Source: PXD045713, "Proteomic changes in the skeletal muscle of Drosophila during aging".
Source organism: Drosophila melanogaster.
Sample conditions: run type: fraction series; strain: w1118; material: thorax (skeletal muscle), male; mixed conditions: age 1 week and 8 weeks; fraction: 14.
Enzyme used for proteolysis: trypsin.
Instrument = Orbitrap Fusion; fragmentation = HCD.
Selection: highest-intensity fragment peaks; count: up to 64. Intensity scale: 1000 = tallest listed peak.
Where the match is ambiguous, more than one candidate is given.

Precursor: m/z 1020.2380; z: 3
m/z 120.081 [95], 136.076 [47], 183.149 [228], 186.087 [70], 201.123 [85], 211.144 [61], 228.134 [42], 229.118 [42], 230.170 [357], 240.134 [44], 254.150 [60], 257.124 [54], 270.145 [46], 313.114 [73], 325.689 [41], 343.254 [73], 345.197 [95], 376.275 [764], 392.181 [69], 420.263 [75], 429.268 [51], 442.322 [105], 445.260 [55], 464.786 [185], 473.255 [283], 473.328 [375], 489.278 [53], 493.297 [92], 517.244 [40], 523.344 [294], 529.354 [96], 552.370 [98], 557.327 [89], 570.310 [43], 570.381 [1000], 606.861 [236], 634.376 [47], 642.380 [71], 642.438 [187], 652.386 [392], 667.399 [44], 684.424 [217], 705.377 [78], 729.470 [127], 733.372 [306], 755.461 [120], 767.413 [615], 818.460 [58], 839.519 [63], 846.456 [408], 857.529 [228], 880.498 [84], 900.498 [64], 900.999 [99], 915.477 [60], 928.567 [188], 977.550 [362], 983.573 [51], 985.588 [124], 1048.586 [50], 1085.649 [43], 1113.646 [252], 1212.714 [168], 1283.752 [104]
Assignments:
  570.381 y3
  376.275 y1
  473.328 y2
  230.170 whole tag
  1113.646 b9
  857.529 b6
  684.424 y4
  928.567 b7
  642.438 b4
  1212.714 b10
  729.470 b5
  985.588 b8
  755.461 y5
  442.322 b2
  1283.752 b11
  552.370 y3-H2O
  529.354 b3
  201.123 int SL
  343.254 b1
  186.087 int GQ
  392.181 int YLD
  839.519 b6-H2O
  257.124 int QAG
  983.573 y7
  136.076 immonium Y
  667.399 y4-NH3
  1085.649 a9
  228.134 int QV
  229.118 int LD
Rank 1: [+229.1629]-LVSLSQAGQVASMANIYLDIANPPK[+229.1629] [high]
Modifications: a TMT 6/10/11-plex tag on the N-terminus and a TMT 6/10/11-plex tag on K25; Calculated monoisotopic mass: 3057.6938 Da; Precursor mass error: -0.5 ppm; Protein: Epidermal growth factor receptor pathway substrate clone 15, isoform A (Eps-15, Q9W111); Neutral mass: 3057.692 Da; Residues whose order the peaks leave open: S12-L18, D19-I20